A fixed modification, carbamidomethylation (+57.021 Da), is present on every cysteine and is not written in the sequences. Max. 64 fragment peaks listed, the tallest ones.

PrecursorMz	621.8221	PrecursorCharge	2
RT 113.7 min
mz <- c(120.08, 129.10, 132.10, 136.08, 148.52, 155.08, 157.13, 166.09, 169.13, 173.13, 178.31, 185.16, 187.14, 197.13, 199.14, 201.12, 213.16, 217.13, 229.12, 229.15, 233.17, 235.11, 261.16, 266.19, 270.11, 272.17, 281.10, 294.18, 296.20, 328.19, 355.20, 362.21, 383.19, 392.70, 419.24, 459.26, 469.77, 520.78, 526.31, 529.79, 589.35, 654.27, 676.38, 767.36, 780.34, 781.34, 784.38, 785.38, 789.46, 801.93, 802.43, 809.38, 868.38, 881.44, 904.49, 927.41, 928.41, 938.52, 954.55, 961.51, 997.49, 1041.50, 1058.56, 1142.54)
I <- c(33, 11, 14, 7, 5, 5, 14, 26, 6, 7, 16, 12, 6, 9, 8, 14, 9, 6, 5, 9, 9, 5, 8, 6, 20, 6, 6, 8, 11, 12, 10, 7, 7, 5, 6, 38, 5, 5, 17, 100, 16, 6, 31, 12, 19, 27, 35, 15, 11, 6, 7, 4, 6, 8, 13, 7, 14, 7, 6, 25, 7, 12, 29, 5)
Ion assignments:
y1 +F	166.09
y3 +PV	362.21
y4 +P	459.26
b2 +VL	213.16
b3 +D	328.19
b7	784.38
b8 +P	881.44
b7-NH3	767.36
a2	185.16
internal PPV	294.18
immonium F	120.08
Proposed peptide: VLDINDNPPVF
P(correct): 99%
Mods: none
Mass error: +0.4 ppm
Bonds covered: 5 of 10
Measured neutral mass: 1241.630 Da
Residues whose order the peaks leave open: V1-L2, I4-N7, P9-V10

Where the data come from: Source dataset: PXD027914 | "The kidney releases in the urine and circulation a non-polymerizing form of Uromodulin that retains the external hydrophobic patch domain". Species sampled: Homo sapiens. Sample conditions: method: Orbitrap Fusion Lumos, chymotrypsin digest, EThcD. Proteolysis was carried out with chymotrypsin. Fragmentation technique: HCD.